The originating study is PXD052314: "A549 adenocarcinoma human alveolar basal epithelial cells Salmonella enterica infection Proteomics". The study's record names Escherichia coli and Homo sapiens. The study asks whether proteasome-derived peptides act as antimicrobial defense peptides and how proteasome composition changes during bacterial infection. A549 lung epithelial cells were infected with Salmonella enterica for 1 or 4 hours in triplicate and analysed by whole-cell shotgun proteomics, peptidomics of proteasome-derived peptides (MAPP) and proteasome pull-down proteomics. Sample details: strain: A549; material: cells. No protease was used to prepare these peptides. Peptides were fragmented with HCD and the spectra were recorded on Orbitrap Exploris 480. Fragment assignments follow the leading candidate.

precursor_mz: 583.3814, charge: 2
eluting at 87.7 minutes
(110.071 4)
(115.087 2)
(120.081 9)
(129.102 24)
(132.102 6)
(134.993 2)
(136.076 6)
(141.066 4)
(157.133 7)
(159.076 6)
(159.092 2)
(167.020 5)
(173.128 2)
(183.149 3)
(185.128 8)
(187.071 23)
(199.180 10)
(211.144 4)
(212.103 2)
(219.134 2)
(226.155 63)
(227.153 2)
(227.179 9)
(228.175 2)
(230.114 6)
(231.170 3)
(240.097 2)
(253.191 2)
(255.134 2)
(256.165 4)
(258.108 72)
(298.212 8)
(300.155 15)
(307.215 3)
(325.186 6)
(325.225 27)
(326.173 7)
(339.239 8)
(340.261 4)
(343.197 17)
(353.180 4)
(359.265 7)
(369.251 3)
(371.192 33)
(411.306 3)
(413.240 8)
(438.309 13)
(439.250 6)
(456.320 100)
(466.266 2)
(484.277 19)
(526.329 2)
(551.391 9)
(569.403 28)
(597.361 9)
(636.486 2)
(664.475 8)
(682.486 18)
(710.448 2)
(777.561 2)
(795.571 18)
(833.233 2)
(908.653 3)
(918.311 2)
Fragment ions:
132.10 → y1
231.17 → y2
359.27 → y3
456.32 → y4
569.40 → y5
682.49 → y6
795.57 → y7
908.65 → y8
187.07 → b2
258.11 → b3
371.19 → b4
484.28 → b5
597.36 → b6
710.45 → b7
438.31 → y4-H2O
240.10 → b3-H2O
353.18 → b4-H2O
466.27 → b5-H2O
159.08 → a2
230.11 → a3
343.20 → a4
157.13 → int. AL-CO
183.15 → int. IP-CO
185.13 → int. AL
211.14 → int. IP
226.16 → int. PK
298.21 → int. ALL
300.16 → int. DAL
325.23 → int. PKV
339.24 → int. IPK
340.26 → int. LLI
413.24 → int. DALL
Call: ADALLIIPKVL - 99%
Modifications: none; Molecular formula: C56H100N12O14; Mass error: +0.0 ppm; Cleavages seen: 9 of 10; Residues the ladder does not order: A1-D2